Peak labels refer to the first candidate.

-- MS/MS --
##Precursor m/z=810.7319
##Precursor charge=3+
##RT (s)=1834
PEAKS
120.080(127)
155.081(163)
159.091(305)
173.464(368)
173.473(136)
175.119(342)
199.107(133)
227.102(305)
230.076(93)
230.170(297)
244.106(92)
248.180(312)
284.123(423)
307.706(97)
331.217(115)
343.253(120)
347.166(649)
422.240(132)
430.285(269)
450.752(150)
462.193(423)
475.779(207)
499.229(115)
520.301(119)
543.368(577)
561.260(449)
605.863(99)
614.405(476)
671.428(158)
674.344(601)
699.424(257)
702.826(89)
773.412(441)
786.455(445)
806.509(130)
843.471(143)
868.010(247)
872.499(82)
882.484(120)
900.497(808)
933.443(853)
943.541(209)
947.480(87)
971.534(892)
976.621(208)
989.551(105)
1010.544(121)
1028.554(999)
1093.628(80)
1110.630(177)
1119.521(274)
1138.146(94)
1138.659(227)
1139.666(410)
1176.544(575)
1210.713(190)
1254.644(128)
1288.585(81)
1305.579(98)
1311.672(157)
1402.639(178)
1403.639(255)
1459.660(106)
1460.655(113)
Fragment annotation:
y1 +R: 175.119
y3 +GD: 347.166
y4 +D: 462.193
y5 +V: 561.260
y6 +L: 674.344
y7 +V: 773.412
y8 +C[Carbamidomethyl]: 933.443
y9 +W: 1119.521
y10 +G: 1176.544
y11 +E: 1305.579
y12 +P: 1402.639
y13 +G: 1459.660
b1 +[TMT6plex]-T: 331.217
b2 +V: 430.285
b3 +L: 543.368
b4 +A: 614.405
b5 +G: 671.428
b6 +N[Deamidated]: 786.455
b7 +G: 843.471
b8 +G: 900.497
b9 +A: 971.534
b10 +G: 1028.554
b12 +PE: 1254.644
b13 +G: 1311.672
b8-H2O: 882.484
b10-H2O: 1010.544
a8: 872.499
a9: 943.541
internal GP: 155.081
internal PE-CO: 199.107
internal PE: 227.102
internal GN[Deamidated]G: 230.076
internal GW: 244.106
internal GPE: 284.123
imm W: 159.091
cleaved tag: 230.170
y12+i: 1403.639
y13+i: 1460.655
Leading candidate: [TMT6plex]-TVLAGN[Deamidated]GGAGPEGWC[Carbamidomethyl]VLVDGDR (prob. 0.99)
PTMs: a TMT 6/10/11-plex tag on the N-terminus, deamidation on N6 and carbamidomethylation on C15
Chemical formula: C101[13C]4H165N28[15N]O35S
Explained intensity: 75%
Bonds covered: 20 of 21
Taxon: Chaetomium thermophilum
Neutral mass: 2429.174 Da

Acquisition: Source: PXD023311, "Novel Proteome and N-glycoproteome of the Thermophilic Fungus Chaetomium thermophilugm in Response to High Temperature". Organism of origin: Thermochaetoides thermophila. The digest was prepared with trypsin. Spectra were acquired by HCD fragmentation; the instrument was Q Exactive Plus.